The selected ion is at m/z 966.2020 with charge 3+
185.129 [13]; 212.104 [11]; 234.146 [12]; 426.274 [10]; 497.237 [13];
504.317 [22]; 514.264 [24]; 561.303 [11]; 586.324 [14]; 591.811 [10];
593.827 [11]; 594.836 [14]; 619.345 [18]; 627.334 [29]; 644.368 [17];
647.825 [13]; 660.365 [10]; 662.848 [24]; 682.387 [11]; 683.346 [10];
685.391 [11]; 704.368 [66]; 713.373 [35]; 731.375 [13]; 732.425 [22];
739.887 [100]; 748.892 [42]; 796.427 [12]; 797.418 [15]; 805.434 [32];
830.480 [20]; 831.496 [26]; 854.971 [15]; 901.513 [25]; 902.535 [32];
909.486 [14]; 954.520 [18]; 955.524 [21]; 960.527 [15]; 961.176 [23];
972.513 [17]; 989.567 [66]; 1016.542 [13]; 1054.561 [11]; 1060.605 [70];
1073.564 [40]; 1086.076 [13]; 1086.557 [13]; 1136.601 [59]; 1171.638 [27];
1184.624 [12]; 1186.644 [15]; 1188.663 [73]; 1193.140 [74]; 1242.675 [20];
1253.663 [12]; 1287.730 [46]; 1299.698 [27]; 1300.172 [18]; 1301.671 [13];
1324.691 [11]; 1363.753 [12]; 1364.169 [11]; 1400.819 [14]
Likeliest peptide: IALQQQDKEQAATALVQASAVLDKAASK, 99%
Modifications: none
Formula: C124H214N36O43
Calculated mass: 2895.5665 Da
Precursor mass error: +6.1 ppm
Explained intensity: 62%
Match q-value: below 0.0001
Protein match: Small ribosomal subunit protein bS20 (rpsT, Q72AU4)
Measured neutral mass: 2895.584 Da
Residues whose order the peaks leave open: I1-A2, L3-Q4, K8-E9, K24-A26, S27-K28
Peak annotations: b2 (185.129), y2 (234.146), b4 (426.274), y5 (504.317), y12-NH3++ (586.324), b10++ (591.811), y12++ (594.836), y6 (619.345), b11++ (627.334), y13++ (644.368), b12++ (662.848), b6 (682.387), b13-H2O++ (704.368), b13++ (713.373), y7 (732.425), b14-H2O++ (739.887), b14++ (748.892), b15-H2O++ (796.427), b7 (797.418), b15++ (805.434), y8 (831.496), b16++ (854.971), y9 (902.535), b18++ (954.520), prec-NH3+++ (960.527), y10 (989.567), b9 (1054.561), y11 (1060.605), y12-NH3 (1171.638), y12 (1188.663), b11 (1253.663), y13 (1287.730), b12 (1324.691), y14 (1400.819)

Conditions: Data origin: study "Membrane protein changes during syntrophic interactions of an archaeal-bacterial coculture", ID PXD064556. The study's record names Nitratidesulfovibrio vulgaris str. Hildenborough and Methanococcus maripaludis S2. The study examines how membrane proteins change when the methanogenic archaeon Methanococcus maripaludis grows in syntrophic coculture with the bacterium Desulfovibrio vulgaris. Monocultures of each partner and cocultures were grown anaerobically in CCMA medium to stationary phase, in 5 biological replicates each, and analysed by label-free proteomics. Experimental condition: material: whole cells; medium: CCMA medium, anaerobic, 37 °C; time: stationary phase. Digestion of the proteins employed trypsin. These are HCD spectra acquired on Orbitrap Exploris 480.